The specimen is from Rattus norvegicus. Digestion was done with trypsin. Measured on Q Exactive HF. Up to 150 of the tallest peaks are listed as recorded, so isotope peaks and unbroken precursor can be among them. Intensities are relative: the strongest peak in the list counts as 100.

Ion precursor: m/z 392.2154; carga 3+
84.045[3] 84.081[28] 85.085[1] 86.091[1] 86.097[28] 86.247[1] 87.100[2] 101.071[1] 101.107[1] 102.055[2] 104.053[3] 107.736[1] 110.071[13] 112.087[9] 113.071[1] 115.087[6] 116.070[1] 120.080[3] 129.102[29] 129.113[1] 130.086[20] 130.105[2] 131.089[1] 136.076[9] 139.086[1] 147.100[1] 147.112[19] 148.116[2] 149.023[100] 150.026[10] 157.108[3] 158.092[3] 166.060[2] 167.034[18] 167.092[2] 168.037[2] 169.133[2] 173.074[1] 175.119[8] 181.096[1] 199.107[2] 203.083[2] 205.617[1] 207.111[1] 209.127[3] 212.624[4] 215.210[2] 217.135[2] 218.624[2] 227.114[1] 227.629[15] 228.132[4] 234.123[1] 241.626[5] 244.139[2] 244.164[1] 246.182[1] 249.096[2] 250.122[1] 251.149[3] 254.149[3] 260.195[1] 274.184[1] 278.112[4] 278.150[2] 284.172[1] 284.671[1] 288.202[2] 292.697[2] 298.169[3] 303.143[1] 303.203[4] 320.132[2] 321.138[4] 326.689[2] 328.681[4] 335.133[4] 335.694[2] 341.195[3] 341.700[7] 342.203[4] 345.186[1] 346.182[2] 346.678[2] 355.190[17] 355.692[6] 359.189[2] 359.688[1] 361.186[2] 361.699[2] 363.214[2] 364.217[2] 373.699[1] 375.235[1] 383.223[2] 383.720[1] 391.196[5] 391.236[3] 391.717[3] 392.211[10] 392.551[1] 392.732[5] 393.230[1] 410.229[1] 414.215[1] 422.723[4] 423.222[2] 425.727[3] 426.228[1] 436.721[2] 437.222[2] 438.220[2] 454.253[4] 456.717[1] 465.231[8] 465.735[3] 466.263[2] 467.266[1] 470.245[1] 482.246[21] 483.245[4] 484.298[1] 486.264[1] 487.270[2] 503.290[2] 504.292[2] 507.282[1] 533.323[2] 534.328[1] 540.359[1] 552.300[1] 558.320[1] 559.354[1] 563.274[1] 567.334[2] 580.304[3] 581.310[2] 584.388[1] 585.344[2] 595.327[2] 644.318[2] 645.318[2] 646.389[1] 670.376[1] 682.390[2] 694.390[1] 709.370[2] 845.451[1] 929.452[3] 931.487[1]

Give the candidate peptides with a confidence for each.
SRTHINYGVK 0.99

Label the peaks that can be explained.
84.081,Imm-K-17
85.085,Imm-K-17+i
86.097,Imm-L/I
87.100,Imm-L/I+i
101.107,Imm-K
110.071,Imm-H
112.087,Imm-R-17
129.102,y1-18
129.113,Imm-R
130.086,y1-17
130.105,y1-18+i
131.089,y1-17+i
136.076,Imm-Y
147.112,y1
148.116,y1+i
227.114,b2-17
241.626,b4^2
244.139,b2
246.182,y2
298.169,b5^2
303.203,y3
335.133,int NYG
345.186,b3
346.182,b6-18^2
346.678,b6-17^2
355.190,b6^2
355.692,b6^2+i
391.196,int INY
436.721,b7^2
437.222,b7^2+i
454.253,a4
456.717,b8-17^2
465.231,b8^2
465.735,b8^2+i
466.263,y4
467.266,y4+i
482.246,b4
483.245,b4+i
563.274,y5-17
567.334,a5
580.304,y5
581.310,y5+i
595.327,b5
709.370,b6
929.452,b8
931.487,y8

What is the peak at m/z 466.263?
The peak at m/z 466.263 is y4: the last 4 residues (YGVK), charge 1+.

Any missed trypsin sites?
1 found, after R2.

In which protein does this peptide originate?
Trifunctional enzyme subunit alpha, mitochondrial (Hadha, Q64428), residues 37 to 46.

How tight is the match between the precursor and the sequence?
The calculated m/z equals 392.2158; accordingly, the error equals -0.9 ppm.